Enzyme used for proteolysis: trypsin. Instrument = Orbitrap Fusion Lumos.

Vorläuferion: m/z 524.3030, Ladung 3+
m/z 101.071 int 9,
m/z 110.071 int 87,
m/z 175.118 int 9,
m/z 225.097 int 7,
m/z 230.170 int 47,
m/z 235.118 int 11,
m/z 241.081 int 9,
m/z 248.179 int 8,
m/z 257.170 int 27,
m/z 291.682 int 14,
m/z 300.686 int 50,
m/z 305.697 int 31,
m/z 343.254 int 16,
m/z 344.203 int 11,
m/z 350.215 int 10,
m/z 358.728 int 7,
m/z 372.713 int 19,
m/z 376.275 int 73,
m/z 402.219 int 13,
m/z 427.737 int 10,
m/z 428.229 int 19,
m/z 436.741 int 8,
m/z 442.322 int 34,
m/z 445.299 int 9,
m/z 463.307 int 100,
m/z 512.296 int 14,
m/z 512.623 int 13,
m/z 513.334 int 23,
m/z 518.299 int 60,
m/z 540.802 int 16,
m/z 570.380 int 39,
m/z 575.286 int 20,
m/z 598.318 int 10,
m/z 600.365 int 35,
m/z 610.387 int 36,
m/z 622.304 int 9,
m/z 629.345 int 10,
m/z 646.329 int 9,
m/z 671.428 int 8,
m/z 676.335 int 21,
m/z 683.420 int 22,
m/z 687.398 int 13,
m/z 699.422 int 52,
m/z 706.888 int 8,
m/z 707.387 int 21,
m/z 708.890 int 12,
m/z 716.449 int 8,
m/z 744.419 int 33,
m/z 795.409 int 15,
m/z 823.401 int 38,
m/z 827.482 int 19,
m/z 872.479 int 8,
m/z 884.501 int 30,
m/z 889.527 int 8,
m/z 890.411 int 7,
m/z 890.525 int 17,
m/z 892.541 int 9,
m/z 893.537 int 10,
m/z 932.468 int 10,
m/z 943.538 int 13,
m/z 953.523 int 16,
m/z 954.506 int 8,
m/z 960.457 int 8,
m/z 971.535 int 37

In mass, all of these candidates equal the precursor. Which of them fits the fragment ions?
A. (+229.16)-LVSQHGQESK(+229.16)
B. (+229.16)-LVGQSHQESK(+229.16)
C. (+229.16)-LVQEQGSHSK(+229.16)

C
Matched fragment ions of the b and y series: 5 for A, 5 for B and 18 for C.

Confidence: confident
Peak annotations: 463.31: y2, 110.07: imm. H, 376.28: y1, 518.30: precursor-H2O 3+, 699.42: b4, 300.69: y3 2+, 230.17: intact tag, 570.38: b3, 971.54: b7, 600.37: y3, 442.32: b2, 744.42: y5, 884.50: b6, 827.48: b5, 428.23: y6-NH3 2+, 372.71: y5 2+, 343.25: b1, 953.52: b7-H2O, 291.68: y3-H2O 2+, 943.54: a7, 687.40: y4, 344.20: y4 2+, 598.32: b9 2+, 427.74: y6-H2O 2+, 101.07: imm. Q, 445.30: y2-H2O, 954.51: b7-NH3, 436.74: y6 2+, 872.48: y6, 671.43: a4, 225.10: internal-SH